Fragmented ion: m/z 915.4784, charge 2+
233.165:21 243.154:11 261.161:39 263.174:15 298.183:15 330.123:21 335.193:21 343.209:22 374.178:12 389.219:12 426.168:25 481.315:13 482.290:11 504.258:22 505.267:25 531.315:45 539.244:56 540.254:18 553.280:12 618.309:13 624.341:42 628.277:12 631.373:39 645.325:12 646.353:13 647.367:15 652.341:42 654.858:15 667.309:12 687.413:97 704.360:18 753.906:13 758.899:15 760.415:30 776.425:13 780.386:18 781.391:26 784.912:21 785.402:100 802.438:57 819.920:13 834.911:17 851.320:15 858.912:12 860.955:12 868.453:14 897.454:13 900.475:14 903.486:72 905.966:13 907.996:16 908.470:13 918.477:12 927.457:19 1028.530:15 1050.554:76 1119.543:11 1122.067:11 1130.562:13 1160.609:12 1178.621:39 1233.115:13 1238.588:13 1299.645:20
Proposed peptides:
  LFYDLQFTDRPVSTK (secure)
Elemental formula: C85H128N20O25 | Precursor error: +3.4 ppm | Backbone bonds with an ion: 9 of 14 | Neutral mass: 1828.942 Da | Order not shown by the fragments: L1-F2, Y3-D4, P11-V12, S13-K15
Fragment assignments:
233.165 21 a2
243.154 11 b2-H2O
261.161 39 b2
263.174 15 unknown
298.183 15 unknown
330.123 21 unknown
335.193 21 y3
343.209 22 unknown
374.178 12 unknown
389.219 12 int(LQF)
426.168 25 int(FYD)
481.315 13 unknown
482.290 11 unknown
504.258 22 unknown
505.267 25 unknown
531.315 45 y5
539.244 56 b4
540.254 18 unknown
553.280 12 unknown
618.309 13 unknown
624.341 42 a5
628.277 12 unknown
631.373 39 unknown
645.325 12 unknown
646.353 13 y11 2+
647.367 15 unknown
652.341 42 b5
654.858 15 unknown
667.309 12 unknown
687.413 97 y6
704.360 18 unknown
753.906 13 unknown
758.899 15 unknown
760.415 30 unknown
776.425 13 unknown
780.386 18 b6
781.391 26 unknown
784.912 21 unknown
785.402 100 y13 2+
802.438 57 y7
819.920 13 unknown
834.911 17 unknown
851.320 15 unknown
858.912 12 unknown
860.955 12 unknown
868.453 14 unknown
897.454 13 unknown
900.475 14 unknown
903.486 72 y8
905.966 13 unknown
907.996 16 unknown
908.470 13 unknown
918.477 12 unknown
927.457 19 b7
1028.530 15 unknown
1050.554 76 y9
1119.543 11 unknown
1122.067 11 unknown
1130.562 13 unknown
1160.609 12 y10-H2O
1178.621 39 y10
1233.115 13 unknown
1238.588 13 unknown
1299.645 20 b10

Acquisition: organism=Adineta vaga. Conditions of this sample: material: whole animal soluble protein extract. Digestion protease: trypsin. Acquisition was done on timsTOF Pro.